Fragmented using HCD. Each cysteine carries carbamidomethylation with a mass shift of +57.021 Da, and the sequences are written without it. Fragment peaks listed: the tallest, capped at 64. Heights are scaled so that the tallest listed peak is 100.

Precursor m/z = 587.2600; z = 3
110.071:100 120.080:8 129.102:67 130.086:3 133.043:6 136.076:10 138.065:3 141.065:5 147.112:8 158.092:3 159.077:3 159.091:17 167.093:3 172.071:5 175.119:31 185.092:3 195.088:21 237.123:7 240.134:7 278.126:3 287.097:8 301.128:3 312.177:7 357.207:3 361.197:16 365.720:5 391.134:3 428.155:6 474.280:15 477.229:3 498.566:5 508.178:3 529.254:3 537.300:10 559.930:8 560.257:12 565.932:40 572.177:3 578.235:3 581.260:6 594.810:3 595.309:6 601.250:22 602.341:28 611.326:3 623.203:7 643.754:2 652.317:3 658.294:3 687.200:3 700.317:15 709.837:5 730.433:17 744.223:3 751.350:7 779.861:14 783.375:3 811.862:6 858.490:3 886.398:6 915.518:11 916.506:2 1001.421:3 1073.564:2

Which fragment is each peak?
y1+ +R 175.119
y2+ +W 361.197
y3+ +I 474.280
y4+ +Q 602.341
y5+ +K 730.433
y5++ 365.720
y6+ +Q 858.490
y7+ +G 915.518
y9+ +GT 1073.564
y9++ 537.300
y10++ +D 594.810
y11++ +D 652.317
y12++ +D 709.837
y14++ +GM(+15.99) 811.862
b2+ +HG 195.088
b5+ +M(+15.99)DD 572.177
b6+ +D 687.200
b7+ +G 744.223
b12++ 643.754
y1-NH3+ 158.092
y5-NH3++ 357.207
y14-CH4SO++ 779.861
b3-CH4SO+ 278.126
b5-CH4SO+ 508.178
b6-CH4SO+ 623.203
a2+ 167.093
prec-CH4SO+++ 565.932
prec-H2O+++ 581.260
internal GT-H2O 141.065
internal GT 159.077
H immonium 110.071
W immonium 159.091

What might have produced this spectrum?
1. HGM(+15.99)DDDGTGQKQIWR: very likely

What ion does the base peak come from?
Identity of m/z 110.071: H immonium - the immonium ion of histidine.

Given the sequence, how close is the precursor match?
Taking 587.2654 as the calculated m/z, the error equals -9.2 ppm.